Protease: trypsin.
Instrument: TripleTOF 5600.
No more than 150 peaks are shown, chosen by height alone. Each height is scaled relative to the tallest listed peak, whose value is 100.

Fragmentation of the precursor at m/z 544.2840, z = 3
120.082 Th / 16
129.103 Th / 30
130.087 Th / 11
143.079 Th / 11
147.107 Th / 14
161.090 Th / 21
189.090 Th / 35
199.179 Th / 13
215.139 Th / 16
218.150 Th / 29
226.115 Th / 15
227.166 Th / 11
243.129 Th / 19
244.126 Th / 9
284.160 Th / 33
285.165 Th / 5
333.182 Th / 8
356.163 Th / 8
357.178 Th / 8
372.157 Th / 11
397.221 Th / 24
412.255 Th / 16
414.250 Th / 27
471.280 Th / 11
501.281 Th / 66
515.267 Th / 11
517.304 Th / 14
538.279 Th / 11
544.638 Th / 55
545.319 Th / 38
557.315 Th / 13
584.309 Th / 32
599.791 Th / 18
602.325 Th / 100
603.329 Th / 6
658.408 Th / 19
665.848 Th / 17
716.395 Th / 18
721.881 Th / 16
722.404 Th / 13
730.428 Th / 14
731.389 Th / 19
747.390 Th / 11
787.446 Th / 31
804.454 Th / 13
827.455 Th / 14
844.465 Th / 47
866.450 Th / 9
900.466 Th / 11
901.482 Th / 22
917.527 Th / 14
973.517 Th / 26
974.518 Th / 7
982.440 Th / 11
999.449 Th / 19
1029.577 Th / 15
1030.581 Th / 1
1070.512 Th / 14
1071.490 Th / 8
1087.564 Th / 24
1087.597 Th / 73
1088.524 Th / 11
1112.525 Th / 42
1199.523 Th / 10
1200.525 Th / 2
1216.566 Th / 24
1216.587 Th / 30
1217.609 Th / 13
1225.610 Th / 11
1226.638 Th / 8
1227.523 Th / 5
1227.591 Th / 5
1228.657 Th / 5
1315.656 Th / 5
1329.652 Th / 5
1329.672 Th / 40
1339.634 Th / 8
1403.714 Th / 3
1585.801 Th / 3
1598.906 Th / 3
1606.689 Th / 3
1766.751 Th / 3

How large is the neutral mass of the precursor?
Taking the proton mass 1.00728 off the m/z and then multiplying by 3 gives 1629.830 Da.

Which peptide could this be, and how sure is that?
STIIENEQNLRDAK - almost certain

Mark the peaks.
ion	m/z
y7	844.465
y11	1329.672
b2	189.090
b3-H2O	284.160
y1-H2O	129.103
y10	1216.587
y2	218.150
y8	973.517
y9	1087.564
a2	161.090
y6	716.395
y10-H2O++	599.791
y12++	721.881
y7-NH3	827.455
y9-NH3	1070.512
y1-NH3	130.087
parent-H2O+++	538.279
y3	333.182
IEN internal	357.178
y8 isotope	974.518
b3-H2O isotope	285.165

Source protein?
Periplakin (LOC109045331, A0A8C2CLS7), residues 639 to 652.

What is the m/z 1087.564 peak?
It is y9 at m/z 1087.564: the last 9 residues (NEQNLRDAK), charge 1+.

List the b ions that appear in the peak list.
b2.